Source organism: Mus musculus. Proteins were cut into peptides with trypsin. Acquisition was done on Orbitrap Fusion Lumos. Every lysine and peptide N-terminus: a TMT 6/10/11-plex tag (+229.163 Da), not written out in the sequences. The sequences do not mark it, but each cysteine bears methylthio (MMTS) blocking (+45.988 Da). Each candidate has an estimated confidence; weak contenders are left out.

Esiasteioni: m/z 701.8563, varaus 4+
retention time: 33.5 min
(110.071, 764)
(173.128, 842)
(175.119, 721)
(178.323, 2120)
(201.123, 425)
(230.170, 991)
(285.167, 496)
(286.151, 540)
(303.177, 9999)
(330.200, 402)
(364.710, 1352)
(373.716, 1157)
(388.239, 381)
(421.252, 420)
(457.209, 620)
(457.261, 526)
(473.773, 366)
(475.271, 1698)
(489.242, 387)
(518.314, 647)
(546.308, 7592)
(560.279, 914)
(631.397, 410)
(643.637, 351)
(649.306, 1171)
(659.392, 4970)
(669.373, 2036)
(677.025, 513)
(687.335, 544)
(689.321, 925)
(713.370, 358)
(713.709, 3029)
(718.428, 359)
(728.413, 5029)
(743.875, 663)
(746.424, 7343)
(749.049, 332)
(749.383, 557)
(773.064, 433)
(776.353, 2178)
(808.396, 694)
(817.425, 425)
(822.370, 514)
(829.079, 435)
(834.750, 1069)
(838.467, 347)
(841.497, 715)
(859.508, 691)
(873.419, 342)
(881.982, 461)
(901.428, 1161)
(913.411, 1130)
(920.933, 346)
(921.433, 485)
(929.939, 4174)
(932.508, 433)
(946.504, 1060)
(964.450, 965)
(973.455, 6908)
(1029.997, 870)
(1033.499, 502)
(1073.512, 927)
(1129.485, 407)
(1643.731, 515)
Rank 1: SASALSISGGEEKSEHSEAADQR [confident]
Molecular formula: C109[13C]8H192N32[15N]2O45
Calculated mass: 2803.3990 Da
Bonds covered: 19 of 22
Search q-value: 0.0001
Order taken from the database: S1-A2, G10-E11, A20-D21
Annotated peaks: y(1) 175.12, y(2) 303.18, y(4) 489.24, y(5) 560.28, y(6) 689.32, y(7) 776.35, y(8) 913.41, y(8)^2 457.21, y(10) 1129.49, y(11)^2 743.88, y(12)^2 808.40, y(14)^2 901.43, y(15)^2 929.94, y(16)^2 973.46, y(16)^3 649.31, y(17)^2 1030.00, y(18)^2 1073.51, b(2) 388.24, b(3) 475.27, b(4) 546.31, b(5) 659.39, b(6) 746.42, b(7) 859.51, b(13)^2 838.47, b(14)^2 881.98, b(15)^2 946.50, b(16)^3 677.03, b(18)^3 749.05, b(21)^3 834.75, y(2)-H2O 285.17, y(2)-NH3 286.15, y(15)-H2O^2 920.93, y(15)-NH3^2 921.43, y(16)-H2O^2 964.45, b(3)-H2O 457.26, b(6)-H2O 728.41, b(7)-H2O 841.50, a(4) 518.31, a(5) 631.40, a(6) 718.43, int. LS-CO 173.13, int. LS 201.12, H immonium 110.07, intact tag 230.17, b(18)^3 M+1 749.38